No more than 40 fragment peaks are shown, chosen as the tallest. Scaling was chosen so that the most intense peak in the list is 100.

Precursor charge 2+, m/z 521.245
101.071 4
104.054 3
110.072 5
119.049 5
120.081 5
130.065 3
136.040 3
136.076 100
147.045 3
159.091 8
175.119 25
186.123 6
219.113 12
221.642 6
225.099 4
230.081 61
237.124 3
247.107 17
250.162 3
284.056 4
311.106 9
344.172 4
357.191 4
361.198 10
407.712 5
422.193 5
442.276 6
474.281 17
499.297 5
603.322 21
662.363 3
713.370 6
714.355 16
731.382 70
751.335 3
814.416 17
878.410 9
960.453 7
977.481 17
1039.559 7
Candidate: YM[+15.9949]QELWR
Estimated confidence: 99%
PTMs: oxidation on M2; Share of listed intensity explained: 65%; Source protein: Ribosomal protein L15 (rpl15, Q6DHS3); Stretches of unproven order: none
Fragment matches:
imm Q: 101.071
imm M: 104.054
imm Y: 136.076
imm W: 159.091
y1: 175.119
b2-CH4SO: 247.107
b2: 311.106
y2-NH3: 344.172
y5-H2O++: 357.191
y2: 361.198
y3: 474.281
y4: 603.322
y5-H2O: 713.370
y5-NH3: 714.355
y5: 731.382
y6-CH4SO: 814.416
y6: 878.410

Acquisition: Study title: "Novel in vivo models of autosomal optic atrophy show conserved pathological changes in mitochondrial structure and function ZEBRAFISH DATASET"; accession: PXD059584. Organism: Danio rerio. Sample conditions: material: larval heads. Protease: trypsin. Tandem mass spectra were obtained on Q Exactive. Note that fragments of known charge are reported as if singly charged.